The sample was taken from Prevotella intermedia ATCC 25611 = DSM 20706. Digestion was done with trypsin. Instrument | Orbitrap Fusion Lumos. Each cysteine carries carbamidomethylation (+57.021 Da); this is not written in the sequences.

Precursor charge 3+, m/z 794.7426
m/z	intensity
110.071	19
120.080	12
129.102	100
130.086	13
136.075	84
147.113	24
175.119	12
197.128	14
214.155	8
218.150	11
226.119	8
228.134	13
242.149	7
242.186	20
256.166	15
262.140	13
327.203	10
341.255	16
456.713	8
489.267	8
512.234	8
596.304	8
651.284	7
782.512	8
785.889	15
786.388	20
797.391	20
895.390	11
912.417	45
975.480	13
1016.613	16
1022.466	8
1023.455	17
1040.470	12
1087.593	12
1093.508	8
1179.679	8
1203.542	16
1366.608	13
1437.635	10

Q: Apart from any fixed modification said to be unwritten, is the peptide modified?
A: Yep: deamidation on N13.

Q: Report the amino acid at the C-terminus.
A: Lysine, symbol K.

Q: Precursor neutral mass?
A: With 1.00728 as the proton mass, (m/z − 1.00728) × 3 = 2381.206 Da.

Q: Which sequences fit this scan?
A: IKVVQLTYAYYQN[+0.9840]GNHNIDK [95%]

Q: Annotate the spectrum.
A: 110.071 [Imm-H], 129.102 [y1-H2O], 130.086 [y1-NH3], 136.075 [Imm-Y], 147.113 [y1], 214.155 [internal QL-CO], 228.134 [internal VQ], 242.149 [internal QL], 242.186 [b2], 262.140 [y2], 327.203 [internal VVQ], 341.255 [b3], 456.713 [y8^2], 489.267 [y4], 782.512 [b7], 797.391 [y7], 895.390 [y8-NH3], 912.417 [y8], 1016.613 [b9], 1022.466 [y9-H2O], 1023.455 [y9-NH3], 1040.470 [y9], 1179.679 [b10], 1203.542 [y10], 1366.608 [y11], 1437.635 [y12]

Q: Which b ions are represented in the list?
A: b2, b3, b7, b9 and b10.

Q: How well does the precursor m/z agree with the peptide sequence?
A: Using the theoretical m/z of 794.7411, one obtains an error of +1.8 ppm.

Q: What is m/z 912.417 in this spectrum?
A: Peak at m/z 912.417, assigned y8: the last 8 residues (NGNHNIDK), charge 1+.